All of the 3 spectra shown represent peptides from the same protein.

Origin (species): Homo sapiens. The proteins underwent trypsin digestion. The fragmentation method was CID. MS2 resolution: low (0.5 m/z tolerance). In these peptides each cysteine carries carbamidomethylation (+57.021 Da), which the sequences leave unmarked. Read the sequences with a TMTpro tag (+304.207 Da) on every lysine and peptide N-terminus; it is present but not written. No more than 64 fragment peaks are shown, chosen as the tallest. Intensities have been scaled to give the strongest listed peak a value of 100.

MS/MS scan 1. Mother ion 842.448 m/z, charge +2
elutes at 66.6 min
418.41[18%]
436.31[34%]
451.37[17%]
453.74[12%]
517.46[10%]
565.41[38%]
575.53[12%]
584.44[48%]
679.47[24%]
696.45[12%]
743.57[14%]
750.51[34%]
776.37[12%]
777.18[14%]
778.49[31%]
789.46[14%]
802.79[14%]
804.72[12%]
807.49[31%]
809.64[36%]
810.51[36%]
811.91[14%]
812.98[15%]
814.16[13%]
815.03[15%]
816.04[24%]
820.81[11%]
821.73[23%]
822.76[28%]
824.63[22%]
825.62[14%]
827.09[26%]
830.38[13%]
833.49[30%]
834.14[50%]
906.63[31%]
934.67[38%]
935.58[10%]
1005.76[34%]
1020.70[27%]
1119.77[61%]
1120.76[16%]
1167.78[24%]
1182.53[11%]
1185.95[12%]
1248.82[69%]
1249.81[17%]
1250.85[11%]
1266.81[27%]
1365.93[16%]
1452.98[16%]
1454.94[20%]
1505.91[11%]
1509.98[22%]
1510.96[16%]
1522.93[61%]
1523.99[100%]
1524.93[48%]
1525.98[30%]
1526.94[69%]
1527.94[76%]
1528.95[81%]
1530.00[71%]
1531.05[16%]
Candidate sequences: {"MENAGVNFVVSGR": "secure"}
Fragment matches: 418.41 y(4), 436.31 b(1), 517.46 y(5), 565.41 b(2), 679.47 b(3), 750.51 b(4), 778.49 y(7), 789.46 b(5)-H2O, 807.49 b(5), 833.49 prec-H2O^2, 906.63 b(6), 934.67 y(9), 935.58 y(9) 13C, 1005.76 y(10), 1020.70 b(7), 1119.77 y(11), 1120.76 y(11) 13C, 1167.78 b(8), 1248.82 y(12), 1266.81 b(9), 1365.93 b(10), 1452.98 b(11), 1509.98 b(12), 1510.96 b(12) 13C

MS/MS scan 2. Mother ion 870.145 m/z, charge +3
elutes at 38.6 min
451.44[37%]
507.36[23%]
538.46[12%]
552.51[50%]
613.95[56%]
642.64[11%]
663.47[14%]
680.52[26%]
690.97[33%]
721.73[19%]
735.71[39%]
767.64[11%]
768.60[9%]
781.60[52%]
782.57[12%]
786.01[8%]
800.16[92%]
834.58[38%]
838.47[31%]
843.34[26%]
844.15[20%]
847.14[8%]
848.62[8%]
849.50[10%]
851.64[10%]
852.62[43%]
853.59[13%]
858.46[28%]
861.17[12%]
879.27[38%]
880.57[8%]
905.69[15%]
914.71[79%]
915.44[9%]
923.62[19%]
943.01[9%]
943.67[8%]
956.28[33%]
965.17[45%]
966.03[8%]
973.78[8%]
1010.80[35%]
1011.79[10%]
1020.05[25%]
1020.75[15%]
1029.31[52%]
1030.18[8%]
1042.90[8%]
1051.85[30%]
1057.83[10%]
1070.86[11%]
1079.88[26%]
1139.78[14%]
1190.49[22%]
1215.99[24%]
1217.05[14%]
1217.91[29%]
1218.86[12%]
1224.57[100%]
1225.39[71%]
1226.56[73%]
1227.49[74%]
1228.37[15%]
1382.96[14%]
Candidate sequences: {"SDKGTEGWESAATQTK": "secure"}
Fragment matches: 451.44 y(1), 507.36 b(2), 552.51 y(2), 613.95 b(6)^2, 642.64 b(7)^2, 663.47 y(9)^2 or y(3)-NH3, 680.52 y(3), 735.71 b(8)^2, 781.60 y(4), 782.57 y(4) 13C, 800.16 b(9)^2, 834.58 b(10)-H2O^2 or y(5)-H2O, 852.62 y(5), 853.59 y(5) 13C, 879.27 b(11)^2, 905.69 b(12)-H2O^2 or y(6)-H2O, 914.71 b(12)^2, 923.62 y(6), 956.28 b(13)-H2O^2, 965.17 b(13)^2, 1010.80 y(7), 1011.79 y(7) 13C, 1029.31 b(14)^2, 1051.85 y(14)^2, 1070.86 b(15)-H2O^2, 1079.88 b(15)^2, 1139.78 y(8), 1382.96 y(10)

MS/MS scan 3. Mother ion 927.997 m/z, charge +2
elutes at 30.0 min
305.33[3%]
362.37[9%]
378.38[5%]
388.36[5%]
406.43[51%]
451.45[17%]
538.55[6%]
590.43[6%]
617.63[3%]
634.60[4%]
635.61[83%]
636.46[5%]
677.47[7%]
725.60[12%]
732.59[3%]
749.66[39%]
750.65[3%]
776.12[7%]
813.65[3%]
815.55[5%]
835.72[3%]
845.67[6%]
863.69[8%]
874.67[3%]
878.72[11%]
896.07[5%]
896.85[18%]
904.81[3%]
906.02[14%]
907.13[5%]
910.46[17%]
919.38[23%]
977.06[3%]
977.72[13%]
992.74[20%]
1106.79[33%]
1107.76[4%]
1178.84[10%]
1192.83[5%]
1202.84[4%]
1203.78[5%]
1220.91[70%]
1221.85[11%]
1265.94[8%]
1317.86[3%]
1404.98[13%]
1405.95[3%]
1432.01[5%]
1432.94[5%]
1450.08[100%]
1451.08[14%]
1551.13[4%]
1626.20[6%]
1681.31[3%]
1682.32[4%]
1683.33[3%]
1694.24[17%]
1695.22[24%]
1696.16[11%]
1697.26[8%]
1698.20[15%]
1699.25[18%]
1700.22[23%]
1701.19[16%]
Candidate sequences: {"TPSSWNENPSK": "secure"}
Fragment matches: 378.38 a(1), 406.43 b(1), 451.45 y(1), 538.55 y(2), 617.63 y(3)-H2O, 635.61 y(3), 636.46 y(3) 13C, 725.60 y(10)^2, 732.59 y(4)-NH3, 749.66 y(4), 750.65 y(4) 13C, 835.72 a(5), 845.67 b(5)-H2O, 863.69 b(5), 878.72 y(5), 919.38 prec-H2O^2, 977.72 b(6), 992.74 y(6), 1106.79 b(7), 1107.76 b(7) 13C, 1178.84 y(7), 1192.83 a(8), 1202.84 b(8)-H2O, 1203.78 b(8)-NH3, 1220.91 b(8), 1221.85 b(8) 13C, 1265.94 y(8), 1317.86 b(9), 1404.98 b(10), 1405.95 b(10) 13C, 1432.01 y(10)-H2O, 1450.08 y(10), 1451.08 y(10) 13C

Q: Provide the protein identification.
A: Trinucleotide repeat-containing gene 6B protein (TNRC6B, Q9UPQ9).